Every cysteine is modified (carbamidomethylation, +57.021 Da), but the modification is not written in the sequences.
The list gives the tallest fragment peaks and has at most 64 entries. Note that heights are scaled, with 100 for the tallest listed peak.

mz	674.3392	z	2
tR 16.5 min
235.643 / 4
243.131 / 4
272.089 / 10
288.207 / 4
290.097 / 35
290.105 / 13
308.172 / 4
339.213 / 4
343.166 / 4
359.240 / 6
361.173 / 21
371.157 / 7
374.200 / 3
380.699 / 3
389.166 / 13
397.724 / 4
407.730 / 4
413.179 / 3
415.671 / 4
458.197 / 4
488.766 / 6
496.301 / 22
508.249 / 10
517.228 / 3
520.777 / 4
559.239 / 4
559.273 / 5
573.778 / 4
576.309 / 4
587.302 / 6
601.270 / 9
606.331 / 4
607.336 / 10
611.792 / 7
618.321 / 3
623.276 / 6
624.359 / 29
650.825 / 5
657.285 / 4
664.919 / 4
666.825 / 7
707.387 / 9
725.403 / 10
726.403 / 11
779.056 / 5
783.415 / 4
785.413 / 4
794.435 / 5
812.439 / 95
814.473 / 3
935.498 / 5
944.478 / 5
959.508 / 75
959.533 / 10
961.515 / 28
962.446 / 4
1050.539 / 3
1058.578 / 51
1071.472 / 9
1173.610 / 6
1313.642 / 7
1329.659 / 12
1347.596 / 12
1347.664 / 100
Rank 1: SSDVFSTQHALR (almost certain, 99%)
Mods: none; Chemical formula: C57H90N18O20; Calculated mass: 1346.6579 Da; Bond coverage: 9 of 11; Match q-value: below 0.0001; Source protein: Chromosome-associated kinesin KIF4 (Kif4, P33174); Protein's organism: Mus musculus; Precursor neutral mass: 1346.664 Da; Order taken from the database: L11-R12
Fragment assignments:
235.643 / 4 = n/a
243.131 / 4 = n/a
272.089 / 10 = b3-18
288.207 / 4 = y2
290.097 / 35 = b3
290.105 / 13 = n/a
308.172 / 4 = n/a
339.213 / 4 = n/a
343.166 / 4 = n/a
359.240 / 6 = y3
361.173 / 21 = a4
371.157 / 7 = b4-18
374.200 / 3 = n/a
380.699 / 3 = n/a
389.166 / 13 = b4
397.724 / 4 = y7-18^2
407.730 / 4 = n/a
413.179 / 3 = n/a
415.671 / 4 = n/a
458.197 / 4 = n/a
488.766 / 6 = n/a
496.301 / 22 = y4
508.249 / 10 = n/a
517.228 / 3 = n/a
520.777 / 4 = y9-18^2
559.239 / 4 = n/a
559.273 / 5 = n/a
573.778 / 4 = n/a
576.309 / 4 = n/a
587.302 / 6 = y10^2
601.270 / 9 = n/a
606.331 / 4 = n/a
607.336 / 10 = y5-17
611.792 / 7 = n/a
618.321 / 3 = n/a
623.276 / 6 = b6
624.359 / 29 = y5
650.825 / 5 = n/a
657.285 / 4 = n/a
664.919 / 4 = n/a
666.825 / 7 = n/a
707.387 / 9 = y6-18
725.403 / 10 = y6
726.403 / 11 = n/a
779.056 / 5 = n/a
783.415 / 4 = n/a
785.413 / 4 = n/a
794.435 / 5 = y7-18
812.439 / 95 = y7
814.473 / 3 = n/a
935.498 / 5 = n/a
944.478 / 5 = n/a
959.508 / 75 = y8
959.533 / 10 = n/a
961.515 / 28 = n/a
962.446 / 4 = n/a
1050.539 / 3 = n/a
1058.578 / 51 = y9
1071.472 / 9 = n/a
1173.610 / 6 = y10
1313.642 / 7 = n/a
1329.659 / 12 = n/a
1347.596 / 12 = n/a
1347.664 / 100 = precursor

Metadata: Organism: Mus musculus. Sample details: material: bone marrow myeloma cells; treatment: immunoprecipitation with anti-YBX1 antibody; extract: YBX1 immunoprecipitate, in-gel trypsin digest. Digest: trypsin. Spectra were acquired by CID fragmentation; the instrument was Q Exactive HF.